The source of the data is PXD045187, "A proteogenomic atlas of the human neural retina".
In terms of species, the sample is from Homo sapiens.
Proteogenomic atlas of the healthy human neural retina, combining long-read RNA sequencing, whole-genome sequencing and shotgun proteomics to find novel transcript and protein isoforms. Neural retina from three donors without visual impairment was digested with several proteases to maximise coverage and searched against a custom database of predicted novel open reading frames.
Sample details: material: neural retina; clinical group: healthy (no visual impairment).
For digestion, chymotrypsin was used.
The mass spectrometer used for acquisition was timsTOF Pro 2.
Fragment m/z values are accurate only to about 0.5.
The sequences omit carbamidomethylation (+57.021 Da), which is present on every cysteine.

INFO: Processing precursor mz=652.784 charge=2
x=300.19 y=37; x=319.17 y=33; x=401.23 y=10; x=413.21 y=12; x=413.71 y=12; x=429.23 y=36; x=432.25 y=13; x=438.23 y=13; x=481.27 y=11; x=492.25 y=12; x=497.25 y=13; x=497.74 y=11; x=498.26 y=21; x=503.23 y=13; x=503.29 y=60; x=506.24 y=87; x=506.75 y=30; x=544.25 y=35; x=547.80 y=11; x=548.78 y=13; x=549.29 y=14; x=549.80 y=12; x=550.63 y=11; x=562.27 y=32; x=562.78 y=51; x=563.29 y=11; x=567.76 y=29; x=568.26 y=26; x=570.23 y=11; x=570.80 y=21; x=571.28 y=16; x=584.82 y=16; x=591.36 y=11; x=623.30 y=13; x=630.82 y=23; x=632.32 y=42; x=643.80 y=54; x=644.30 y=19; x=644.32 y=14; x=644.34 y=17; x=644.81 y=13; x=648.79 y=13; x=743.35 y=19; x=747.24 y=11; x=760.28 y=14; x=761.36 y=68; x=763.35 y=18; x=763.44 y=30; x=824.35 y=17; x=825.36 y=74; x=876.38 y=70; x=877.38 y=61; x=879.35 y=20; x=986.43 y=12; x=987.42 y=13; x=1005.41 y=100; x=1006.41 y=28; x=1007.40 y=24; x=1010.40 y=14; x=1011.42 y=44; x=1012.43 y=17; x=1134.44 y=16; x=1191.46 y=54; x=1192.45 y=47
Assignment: LGEEDEEALHY - 0.99
Modified residues: none | Molecular formula: C56H81N13O23 | Intensity explained: 47% | Cleavages seen: 10 of 10 | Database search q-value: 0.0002 | Order not fixed by the main ion series: none
Ion assignments:
y2 +HY	319.17
y3 +L	432.25
y4 +A	503.29
y5 +E	632.32
y6 +E	761.36
y7 +D	876.38
y8 +E	1005.41
y9 +E	1134.44
y9++	567.76
y10 +G	1191.46
b3 +LGE	300.19
b4 +E	429.23
b5 +D	544.25
b9	986.43
b10++ +H	562.27
y6-H2O	743.35
y8-H2O	987.42
a4	401.23
precursor-H2O++	643.80
y8 M+1	1006.41
y10 M+1	1192.45